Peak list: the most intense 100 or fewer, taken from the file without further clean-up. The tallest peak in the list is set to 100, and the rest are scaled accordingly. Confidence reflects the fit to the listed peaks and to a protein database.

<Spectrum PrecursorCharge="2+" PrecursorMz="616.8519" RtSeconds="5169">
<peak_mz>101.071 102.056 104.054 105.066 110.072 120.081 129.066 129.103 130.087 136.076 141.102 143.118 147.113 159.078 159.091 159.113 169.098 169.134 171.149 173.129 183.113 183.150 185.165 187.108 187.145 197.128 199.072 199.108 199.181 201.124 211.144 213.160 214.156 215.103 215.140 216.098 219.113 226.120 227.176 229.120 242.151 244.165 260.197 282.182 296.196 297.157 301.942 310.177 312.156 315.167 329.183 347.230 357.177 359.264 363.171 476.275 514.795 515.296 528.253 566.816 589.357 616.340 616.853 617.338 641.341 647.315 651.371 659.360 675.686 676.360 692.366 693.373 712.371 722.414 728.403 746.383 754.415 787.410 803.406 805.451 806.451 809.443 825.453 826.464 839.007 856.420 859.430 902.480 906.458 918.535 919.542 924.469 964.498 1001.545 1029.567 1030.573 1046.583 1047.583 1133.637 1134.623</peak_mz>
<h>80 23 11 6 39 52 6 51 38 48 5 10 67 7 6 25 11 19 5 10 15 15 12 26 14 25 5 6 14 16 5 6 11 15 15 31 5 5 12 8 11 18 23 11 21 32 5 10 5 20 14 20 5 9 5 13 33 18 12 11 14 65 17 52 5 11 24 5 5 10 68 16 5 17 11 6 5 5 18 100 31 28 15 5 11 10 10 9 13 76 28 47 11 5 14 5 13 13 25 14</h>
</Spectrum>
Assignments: y7 (805.45); Q immonium (101.07); y8 (918.54); y6 (692.37); y1 (147.11); y1-H2O (129.10); y1-NH3 (130.09); y9-H2O(2+) (514.80); b3-H2O (297.16); y7 M+1 (806.45); y8 M+1 (919.54); b2 (187.11); a2 (159.11); E immonium (102.06); y2 (260.20); y3 (347.23); b3 (315.17); y9-H2O(2+) M+1 (515.30); precursor(2+) (616.85); y6 M+1 (693.37); internal SQL (329.18); y5 (589.36); y9-NH3 (1029.57); y4 (476.28); b2-H2O (169.10); y9-NH3 M+1 (1030.57)
First choice: VSQLLCLESIK (very strong, 99%)
Modified residues: none | Molecular formula: C54H97N13O17S | Monoisotopic mass: 1231.6846 Da | Mass error: +3.8 ppm | Intensity explained: 45% | Backbone bonds with an ion: 9 of 10 | Protein match: ADP-ribosylation factor-like protein 6 (Arl6, O88848) | Taxon: Mus musculus

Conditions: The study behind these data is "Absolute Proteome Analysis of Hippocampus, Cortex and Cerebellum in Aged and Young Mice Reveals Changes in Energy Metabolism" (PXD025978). Sample species: Mus musculus. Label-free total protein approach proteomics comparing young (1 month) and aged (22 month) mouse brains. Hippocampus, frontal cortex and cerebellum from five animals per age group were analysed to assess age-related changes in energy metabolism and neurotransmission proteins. Conditions of this sample: strain: C57BL/10J; extract: SDS lysate, MED FASP LysC and trypsin digest. Digestion was done with trypsin. The spectra come from Q Exactive HF, and fragmentation was by HCD.